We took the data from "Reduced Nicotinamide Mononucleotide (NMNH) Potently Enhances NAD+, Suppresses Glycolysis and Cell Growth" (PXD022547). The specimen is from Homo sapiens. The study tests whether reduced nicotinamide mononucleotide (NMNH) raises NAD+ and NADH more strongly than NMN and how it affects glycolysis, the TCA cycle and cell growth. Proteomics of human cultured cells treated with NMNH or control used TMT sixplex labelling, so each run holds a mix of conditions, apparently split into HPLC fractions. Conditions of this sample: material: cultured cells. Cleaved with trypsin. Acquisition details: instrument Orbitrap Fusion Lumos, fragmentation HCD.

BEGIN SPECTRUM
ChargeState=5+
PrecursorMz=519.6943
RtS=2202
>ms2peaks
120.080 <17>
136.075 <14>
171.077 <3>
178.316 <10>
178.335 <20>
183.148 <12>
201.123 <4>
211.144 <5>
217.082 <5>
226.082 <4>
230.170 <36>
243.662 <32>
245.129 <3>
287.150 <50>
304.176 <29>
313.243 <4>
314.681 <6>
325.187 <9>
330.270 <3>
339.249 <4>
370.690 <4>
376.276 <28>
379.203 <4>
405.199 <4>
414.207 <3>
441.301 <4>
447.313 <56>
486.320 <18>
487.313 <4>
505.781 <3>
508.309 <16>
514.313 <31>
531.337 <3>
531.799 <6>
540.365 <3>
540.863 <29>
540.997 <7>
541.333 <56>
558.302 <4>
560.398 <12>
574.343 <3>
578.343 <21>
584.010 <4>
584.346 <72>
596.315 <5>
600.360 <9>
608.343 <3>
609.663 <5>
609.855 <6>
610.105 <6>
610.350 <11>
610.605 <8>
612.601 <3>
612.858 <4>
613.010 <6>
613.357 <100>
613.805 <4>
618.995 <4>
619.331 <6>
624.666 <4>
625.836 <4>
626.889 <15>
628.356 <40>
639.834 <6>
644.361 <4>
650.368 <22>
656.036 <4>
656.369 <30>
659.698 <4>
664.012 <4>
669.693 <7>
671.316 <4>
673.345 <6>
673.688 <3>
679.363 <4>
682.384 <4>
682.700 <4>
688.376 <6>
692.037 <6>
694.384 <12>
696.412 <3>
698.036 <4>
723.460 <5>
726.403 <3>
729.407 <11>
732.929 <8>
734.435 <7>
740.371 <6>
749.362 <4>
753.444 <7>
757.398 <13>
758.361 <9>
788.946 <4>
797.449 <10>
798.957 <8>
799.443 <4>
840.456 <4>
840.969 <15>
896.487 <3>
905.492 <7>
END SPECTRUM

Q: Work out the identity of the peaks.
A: [(376.276, "y1"), (447.313, "y2"), (560.398, "y3"), (723.460, "y4"), (540.863, "y5²⁺"), (626.889, "y7²⁺"), (508.309, "y9³⁺"), (541.333, "y10³⁺"), (584.346, "y11³⁺"), (613.357, "y12³⁺"), (656.369, "y13³⁺"), (694.384, "y14³⁺"), (304.176, "b2"), (514.313, "b4"), (628.356, "b5"), (314.681, "b5²⁺"), (757.398, "b6"), (379.203, "b6²⁺"), (624.666, "b14³⁺"), (753.444, "y9-NH3²⁺"), (287.150, "b2-NH3"), (610.350, "b5-H2O"), (740.371, "b6-NH3"), (370.690, "b6-NH3²⁺"), (414.207, "b7-NH3²⁺"), (749.362, "b13-NH3²⁺"), (486.320, "a4"), (600.360, "a5"), (729.407, "a6"), (183.148, "PL-CO internal"), (211.144, "PL internal"), (217.082, "ES internal"), (325.187, "PLN internal"), (120.080, "immonium F"), (136.075, "immonium Y"), (230.170, "cleaved tag")]

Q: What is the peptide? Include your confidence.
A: FRPLNESEVNRGDK[TMT6plex]YIAK[TMT6plex]
Est. probability: 0.99

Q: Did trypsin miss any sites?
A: The count is 2, after R11 and K14.